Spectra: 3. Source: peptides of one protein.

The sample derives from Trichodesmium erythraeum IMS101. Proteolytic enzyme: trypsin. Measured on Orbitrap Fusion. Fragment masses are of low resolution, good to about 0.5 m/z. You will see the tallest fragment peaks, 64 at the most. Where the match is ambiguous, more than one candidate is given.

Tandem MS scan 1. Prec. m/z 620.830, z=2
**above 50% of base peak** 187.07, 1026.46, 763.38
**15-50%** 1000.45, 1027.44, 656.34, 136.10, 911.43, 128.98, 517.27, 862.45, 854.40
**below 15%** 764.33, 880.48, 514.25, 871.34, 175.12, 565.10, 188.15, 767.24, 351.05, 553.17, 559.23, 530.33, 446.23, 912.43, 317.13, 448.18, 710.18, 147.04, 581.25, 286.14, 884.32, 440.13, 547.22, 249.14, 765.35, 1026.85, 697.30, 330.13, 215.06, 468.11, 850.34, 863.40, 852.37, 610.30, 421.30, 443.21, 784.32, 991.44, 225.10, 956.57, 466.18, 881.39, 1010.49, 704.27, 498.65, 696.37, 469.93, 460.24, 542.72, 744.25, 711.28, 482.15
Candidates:
#1 TIDGGTHLEGLK [very strong]
Annotation:
y1 147.04
y3 317.13
y4 446.23
y5 559.23
y6 696.37
y8 854.40
y9 911.43
y10 1026.46
b2 215.06
b3 330.13
y1-18 128.98
a2 187.07
y9+i 912.43

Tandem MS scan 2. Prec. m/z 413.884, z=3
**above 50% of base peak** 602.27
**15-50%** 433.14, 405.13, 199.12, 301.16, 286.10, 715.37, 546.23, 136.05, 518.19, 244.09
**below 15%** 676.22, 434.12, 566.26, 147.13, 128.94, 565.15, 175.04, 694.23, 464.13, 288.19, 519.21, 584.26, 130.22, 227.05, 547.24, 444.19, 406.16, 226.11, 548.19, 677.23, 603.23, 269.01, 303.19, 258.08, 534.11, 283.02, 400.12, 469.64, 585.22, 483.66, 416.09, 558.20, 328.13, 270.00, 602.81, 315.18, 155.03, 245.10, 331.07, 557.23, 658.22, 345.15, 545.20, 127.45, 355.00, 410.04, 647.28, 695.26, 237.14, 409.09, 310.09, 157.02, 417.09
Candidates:
#1 REFIETYGPK [very strong]
Annotation:
y1 147.13
y2 244.09
y3 301.16
y4 464.13
y5 565.15
y6 694.23
b2 286.10
b3 433.14
b4 546.23
y2-18 226.11
y2-17 227.05
y6-18 676.22
b3-17 416.09
a2 258.08
a3 405.13
y1-18 or a1 128.94
immonium Y 136.05
b3+i 434.12
y6+i 695.26

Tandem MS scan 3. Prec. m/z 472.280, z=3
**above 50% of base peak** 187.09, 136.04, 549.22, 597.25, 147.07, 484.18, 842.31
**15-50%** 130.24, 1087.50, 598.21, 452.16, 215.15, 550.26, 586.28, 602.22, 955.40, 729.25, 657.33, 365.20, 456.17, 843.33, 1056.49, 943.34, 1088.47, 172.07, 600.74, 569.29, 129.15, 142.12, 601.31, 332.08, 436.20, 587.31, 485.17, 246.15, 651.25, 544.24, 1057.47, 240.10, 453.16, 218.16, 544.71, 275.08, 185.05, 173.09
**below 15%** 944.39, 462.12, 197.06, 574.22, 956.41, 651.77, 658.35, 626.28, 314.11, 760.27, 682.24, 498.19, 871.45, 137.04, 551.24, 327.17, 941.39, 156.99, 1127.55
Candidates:
#1 ITITDNRLELVK [very strong]
Annotation:
y1 147.07
y2 246.15
y5 601.31
y7 871.45
y7(2+) 436.20
y9 1087.50
y9(2+) 544.71
y10(2+) 600.74
y11(2+) 651.25
b2 215.15
b9 1056.49
y1-18 129.15
b2-18 197.06
a2 187.09
b9+i 1057.47
y9+i 1088.47

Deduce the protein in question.
DNA topoisomerase (ATP-hydrolyzing) (Tery_3961, Q10XN8).

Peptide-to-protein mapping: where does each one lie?
ITITDNRLELVK (204-215), TIDGGTHLEGLK (284-295), REFIETYGPK (874-883).

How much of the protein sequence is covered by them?
Coverage 4% (34/891 residues).